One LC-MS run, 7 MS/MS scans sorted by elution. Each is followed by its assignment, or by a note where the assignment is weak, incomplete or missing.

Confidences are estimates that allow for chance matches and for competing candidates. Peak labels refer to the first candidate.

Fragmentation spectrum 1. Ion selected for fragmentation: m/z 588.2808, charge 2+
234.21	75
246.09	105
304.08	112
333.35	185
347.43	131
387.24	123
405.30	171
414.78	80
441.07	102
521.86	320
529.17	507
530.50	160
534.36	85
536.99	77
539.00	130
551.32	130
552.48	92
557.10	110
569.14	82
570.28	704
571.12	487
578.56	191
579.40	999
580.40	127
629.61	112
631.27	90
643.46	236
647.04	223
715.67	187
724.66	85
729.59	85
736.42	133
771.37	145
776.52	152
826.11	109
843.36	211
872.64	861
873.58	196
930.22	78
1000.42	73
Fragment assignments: 246.09 [y2] | 333.35 [y3] | 529.17 [y5] | 643.46 [y6] | 771.37 [y7] | 872.64 [y8] | 304.08 [b2] | 405.30 [b3] | 843.36 [b7] | 930.22 [b8] | 387.24 [b3-H2O] | 579.40 [p-H2O(2+)] | 873.58 [y8 iso1]
Possible peptides: {"C[+71.0371]ETQNPVSAR": "fairly confident"}
Protein match: Cell adhesion molecule CEACAM5 (CEACAM5, P06731)
Protein positions: 215-224

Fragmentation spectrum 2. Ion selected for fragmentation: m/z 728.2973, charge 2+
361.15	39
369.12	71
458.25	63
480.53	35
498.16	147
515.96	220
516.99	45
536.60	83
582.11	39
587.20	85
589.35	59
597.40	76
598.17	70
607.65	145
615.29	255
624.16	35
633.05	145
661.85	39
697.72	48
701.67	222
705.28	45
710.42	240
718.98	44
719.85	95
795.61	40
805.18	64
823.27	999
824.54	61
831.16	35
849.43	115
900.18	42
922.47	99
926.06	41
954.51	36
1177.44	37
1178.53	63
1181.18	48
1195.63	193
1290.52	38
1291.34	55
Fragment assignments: 823.27 [y7] | 922.47 [y8] | 1195.63 [y11] | 633.05 [b6] | 849.43 [b8] | 1177.44 [y11-H2O] | 1178.53 [y11-NH3] | 615.29 [b6-H2O]
Possible peptides: {"EMGSEVSEDSEEK": "fairly confident"}
Formula: C56H90N14O29S
Calculated monoisotopic mass: 1454.5719 Da
Protein match: GRIP and coiled-coil domain-containing protein 2 (GCC2, Q8IWJ2)
Protein positions: 765-777

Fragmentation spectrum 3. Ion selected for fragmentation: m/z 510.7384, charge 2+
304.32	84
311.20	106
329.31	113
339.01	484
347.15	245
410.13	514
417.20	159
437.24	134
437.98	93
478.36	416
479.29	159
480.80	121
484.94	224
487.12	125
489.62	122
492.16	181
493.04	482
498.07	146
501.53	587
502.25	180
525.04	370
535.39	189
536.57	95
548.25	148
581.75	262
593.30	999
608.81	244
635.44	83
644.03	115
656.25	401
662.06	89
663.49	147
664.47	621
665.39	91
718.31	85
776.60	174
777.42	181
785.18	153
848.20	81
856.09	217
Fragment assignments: 347.15 [y3] | 478.36 [y4] | 593.30 [y5] | 664.47 [y6] | 777.42 [y7] | 656.25 [b6-H2O] | 329.31 [a3 or y3-H2O] | 501.53 [p-H2O(2+)] | 479.29 [y4 iso1] | 665.39 [y6 iso1]
Possible peptides: {"ENLADMEAK": "confident"}
Formula: C41H69N11O17S
Calculated monoisotopic mass: 1019.4594 Da
Protein match: CAP-Gly domain-containing linker protein 1 (CLIP1, P30622)
Protein positions: 900-908

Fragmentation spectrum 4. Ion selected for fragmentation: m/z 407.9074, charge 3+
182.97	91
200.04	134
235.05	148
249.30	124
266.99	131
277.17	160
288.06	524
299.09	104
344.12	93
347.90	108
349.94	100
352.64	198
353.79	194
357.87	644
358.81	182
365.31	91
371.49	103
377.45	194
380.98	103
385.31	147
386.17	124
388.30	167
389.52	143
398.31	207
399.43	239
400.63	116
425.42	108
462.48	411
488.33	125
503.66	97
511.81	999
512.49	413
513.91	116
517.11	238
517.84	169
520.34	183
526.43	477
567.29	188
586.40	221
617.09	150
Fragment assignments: 388.30 [y3] | 517.11 [y4] | 377.45 [y6(2+)] | 462.48 [y8(2+)] | 511.81 [y9(2+)] | 200.04 [b2] | 299.09 [b3] | 235.05 [b5(2+)]
Possible peptides: {"AQVLGHVEQLK": "leaning"}

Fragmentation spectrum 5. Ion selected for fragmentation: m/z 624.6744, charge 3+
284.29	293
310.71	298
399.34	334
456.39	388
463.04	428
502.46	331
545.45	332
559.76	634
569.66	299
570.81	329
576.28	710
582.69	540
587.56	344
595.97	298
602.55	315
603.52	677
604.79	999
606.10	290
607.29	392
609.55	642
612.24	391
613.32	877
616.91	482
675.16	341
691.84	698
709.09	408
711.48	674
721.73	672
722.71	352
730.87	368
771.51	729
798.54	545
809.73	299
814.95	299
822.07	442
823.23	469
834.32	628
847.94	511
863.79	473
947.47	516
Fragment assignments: 834.32 [y7] | 947.47 [y8] | 709.09 [y12(2+)] | 456.39 [b4] | 399.34 [b7(2+)] | 576.28 [b10(2+)] | 612.24 [b11(2+)] | 863.79 [b15(2+)]
Possible peptides: {"KIDVMPIQILANEEMK": "confident"}
Formula: C82H142N20O25S2
Calculated monoisotopic mass: 1870.9896 Da
Protein match: Adhesion G protein-coupled receptor F5 (ADGRF5, Q8IZF2)
Protein positions: 364-379

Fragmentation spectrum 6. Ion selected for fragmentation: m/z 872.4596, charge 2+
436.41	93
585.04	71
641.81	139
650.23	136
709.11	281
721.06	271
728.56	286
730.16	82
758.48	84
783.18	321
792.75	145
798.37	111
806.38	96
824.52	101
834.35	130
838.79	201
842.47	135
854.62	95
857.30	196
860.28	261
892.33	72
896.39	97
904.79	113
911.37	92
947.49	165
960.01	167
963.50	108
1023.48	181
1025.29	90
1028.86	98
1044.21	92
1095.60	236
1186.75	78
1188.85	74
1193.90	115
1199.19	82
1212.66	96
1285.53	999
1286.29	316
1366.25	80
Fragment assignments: 650.23 [y5] | 721.06 [y6] | 834.35 [y7] | 947.49 [y8] | 1188.85 [y10] | 1285.53 [y11] | 709.11 [y12(2+)] | 758.48 [y13(2+)] | 1023.48 [b9] | 892.33 [b8-H2O]
Possible peptides: {"IDVMPIQILANEEMK": "confident"}
Formula: C76H130N18O24S2
Calculated monoisotopic mass: 1742.8947 Da
Protein match: Adhesion G protein-coupled receptor F5 (ADGRF5, Q8IZF2)
Protein positions: 365-379

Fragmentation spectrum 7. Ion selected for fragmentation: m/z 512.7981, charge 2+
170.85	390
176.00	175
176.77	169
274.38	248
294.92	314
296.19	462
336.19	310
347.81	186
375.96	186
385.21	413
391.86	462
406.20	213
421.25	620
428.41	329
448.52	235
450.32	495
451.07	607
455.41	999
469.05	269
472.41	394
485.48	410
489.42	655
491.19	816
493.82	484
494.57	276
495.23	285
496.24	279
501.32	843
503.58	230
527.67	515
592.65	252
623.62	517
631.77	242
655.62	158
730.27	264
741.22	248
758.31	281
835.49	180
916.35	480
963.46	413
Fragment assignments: -
Possible peptides: no reliable match

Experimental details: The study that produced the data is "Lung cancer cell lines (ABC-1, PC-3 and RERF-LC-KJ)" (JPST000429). Organism(s): Homo sapiens. Sample conditions: strain: ABC-1; material: cells; health: lung adenocarcinoma. Digestion of the proteins employed trypsin. Setup: LTQ Orbitrap, CID. Expect fragment mass errors of up to 0.5 m/z.